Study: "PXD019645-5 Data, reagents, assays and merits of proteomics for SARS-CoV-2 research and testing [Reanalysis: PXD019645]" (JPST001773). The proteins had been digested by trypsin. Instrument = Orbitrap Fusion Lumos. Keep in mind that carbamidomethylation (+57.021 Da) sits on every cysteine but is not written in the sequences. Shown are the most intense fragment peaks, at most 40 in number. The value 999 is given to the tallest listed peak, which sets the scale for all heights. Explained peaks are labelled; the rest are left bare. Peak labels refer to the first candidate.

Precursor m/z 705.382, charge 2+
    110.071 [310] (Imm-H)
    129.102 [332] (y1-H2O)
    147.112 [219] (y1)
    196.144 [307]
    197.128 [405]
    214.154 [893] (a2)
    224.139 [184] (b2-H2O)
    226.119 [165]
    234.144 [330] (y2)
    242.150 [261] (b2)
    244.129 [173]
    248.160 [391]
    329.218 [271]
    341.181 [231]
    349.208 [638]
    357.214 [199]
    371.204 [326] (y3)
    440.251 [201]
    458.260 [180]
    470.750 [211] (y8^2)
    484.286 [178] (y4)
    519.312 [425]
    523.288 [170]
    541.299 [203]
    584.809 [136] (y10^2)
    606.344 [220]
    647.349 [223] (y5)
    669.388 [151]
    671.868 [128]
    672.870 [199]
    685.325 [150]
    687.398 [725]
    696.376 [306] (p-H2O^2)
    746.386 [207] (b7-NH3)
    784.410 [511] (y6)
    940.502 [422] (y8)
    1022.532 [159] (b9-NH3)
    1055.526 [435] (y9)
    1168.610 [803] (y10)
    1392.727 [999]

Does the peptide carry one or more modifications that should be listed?
The answer is no.

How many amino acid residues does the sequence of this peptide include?
Its length is 12 residues.

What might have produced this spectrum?
QILDGVHYLHSK (confidence 99%)

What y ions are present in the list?
y1, y2, y3, y4, y5, y6, y8, y9 and y10.